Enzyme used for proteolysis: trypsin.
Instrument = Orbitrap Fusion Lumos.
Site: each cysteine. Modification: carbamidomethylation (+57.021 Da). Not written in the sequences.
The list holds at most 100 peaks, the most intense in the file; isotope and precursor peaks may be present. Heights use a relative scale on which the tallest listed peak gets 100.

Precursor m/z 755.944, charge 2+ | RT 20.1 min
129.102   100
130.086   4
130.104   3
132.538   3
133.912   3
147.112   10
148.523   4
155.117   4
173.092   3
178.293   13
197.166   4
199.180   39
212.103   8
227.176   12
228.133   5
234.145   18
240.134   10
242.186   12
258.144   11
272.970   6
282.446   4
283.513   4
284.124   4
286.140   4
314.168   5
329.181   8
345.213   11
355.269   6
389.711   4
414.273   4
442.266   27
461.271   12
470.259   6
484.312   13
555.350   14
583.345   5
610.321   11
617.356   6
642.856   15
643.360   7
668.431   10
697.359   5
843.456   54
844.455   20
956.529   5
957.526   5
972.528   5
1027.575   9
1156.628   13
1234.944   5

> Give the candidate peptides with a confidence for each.
IIKEALPEGVNISK [secure, 99%]

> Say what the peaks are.
147.112,y1
234.145,y2
461.271,y4
617.356,y6
843.456,y8
956.529,y9
1027.575,y10
1156.628,y11
642.856,y12 2+
227.176,b2
355.269,b3
484.312,b4
555.350,b5
668.431,b6
129.102,y1-H2O
130.086,y1-NH3
470.259,y9-NH3 2+
199.180,a2
228.133,internal NI
240.134,internal KE-H2O
242.186,internal IK
258.144,internal KE
284.124,internal PEG
286.140,internal EGV
314.168,internal EAL
329.181,internal KEA
442.266,internal IKEA
610.321,internal PEGVNI
130.104,y1-H2O isotope
643.360,y12 2+ isotope
844.455,y8 isotope
957.526,y9 isotope

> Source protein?
DNA polymerase epsilon subunit 3 (pole3.L, Q6WSQ3), residues 18 to 31.

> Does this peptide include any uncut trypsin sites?
1: after K3.

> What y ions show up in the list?
y1, y2, y4, y6, y8, y9, y10, y11 and y12.

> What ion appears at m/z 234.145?
The peak at m/z 234.145 is the ion y2, which here means the last 2 residues (SK), charge 1+.